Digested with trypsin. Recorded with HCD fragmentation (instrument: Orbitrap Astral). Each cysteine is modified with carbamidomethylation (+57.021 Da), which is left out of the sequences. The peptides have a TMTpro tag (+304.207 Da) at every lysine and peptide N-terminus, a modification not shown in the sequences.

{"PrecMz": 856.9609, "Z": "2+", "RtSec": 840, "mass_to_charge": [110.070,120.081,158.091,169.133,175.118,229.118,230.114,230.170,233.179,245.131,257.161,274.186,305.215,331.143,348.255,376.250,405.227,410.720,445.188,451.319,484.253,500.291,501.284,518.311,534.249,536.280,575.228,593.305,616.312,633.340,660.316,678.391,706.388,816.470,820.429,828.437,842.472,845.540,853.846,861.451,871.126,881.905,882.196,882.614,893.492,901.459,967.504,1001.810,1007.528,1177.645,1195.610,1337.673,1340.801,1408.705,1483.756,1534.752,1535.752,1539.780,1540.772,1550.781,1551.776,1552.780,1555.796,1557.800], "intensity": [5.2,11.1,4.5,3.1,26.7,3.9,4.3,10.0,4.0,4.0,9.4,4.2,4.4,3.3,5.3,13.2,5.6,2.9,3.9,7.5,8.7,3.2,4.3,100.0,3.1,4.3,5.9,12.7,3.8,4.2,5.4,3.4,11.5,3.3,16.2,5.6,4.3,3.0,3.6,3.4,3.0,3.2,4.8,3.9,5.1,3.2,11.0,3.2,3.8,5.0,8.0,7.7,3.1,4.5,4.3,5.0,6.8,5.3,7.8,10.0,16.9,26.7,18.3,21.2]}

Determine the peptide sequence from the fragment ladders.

Precursor at m/z 856.9609 and 2+, hence neutral mass 1711.907 Da.

y ions: C-terminus first, starting mass water plus a proton (19.018):
y1 175.118: +156.100 = R
y2 274.186: +99.068 = V
y3 405.227: +131.041 = M
y4 518.311: +113.084 = L/I
y5 633.340: +115.029 = D
y7 893.492: +260.152 = possibly F + L/I (order not shown)
y8 1007.528: +114.036 = N
y10 1177.645: +170.117 = possibly A + V, or G + L/I (order not shown)
y11 1337.673: +160.028 = C(+57.02)
Last y -> MH+ (whole peptide): 375.24 = A with the terminal +304.21

Take a proton (1.007) as the start and read the b series from the N-terminus:
b1 376.250: +375.243 = A with the terminal +304.21
b2 536.280: +160.030 = C(+57.02)
b3 593.305: +57.025 = G
b4 706.388: +113.083 = L/I
b5 820.429: +114.041 = N
b6 967.504: +147.075 = F
b8 1195.610: +228.106 = possibly D + L/I, or E + V, or M + P (order not shown)

Joining the ladders at b 967.504 and y 633.340: 113.08 = L/I

Match = ACGLNFIDLMVR, mass (calc.) = 1711.907 Da. Caveat: nothing in these steps tells L from I.

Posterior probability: 0.99
Peak labels:
* 120.081 = immonium F
* 158.091 = y1-NH3
* 175.118 = y1
* 229.118 = internal ID
* 245.131 = internal LM
* 257.161 = y2-NH3
* 274.186 = y2
* 305.215 = whole tag
* 331.143 = internal CGL
* 348.255 = a1
* 376.250 = b1
* 405.227 = y3
* 445.188 = internal CGLN
* 501.284 = y4-NH3
* 518.311 = y4
* 536.280 = b2
* 593.305 = b3
* 616.312 = y5-NH3
* 633.340 = y5
* 678.391 = a4
* 706.388 = b4
* 820.429 = b5
* 893.492 = y7
* 967.504 = b6
* 1007.528 = y8
* 1177.645 = y10
* 1195.610 = b8
* 1337.673 = y11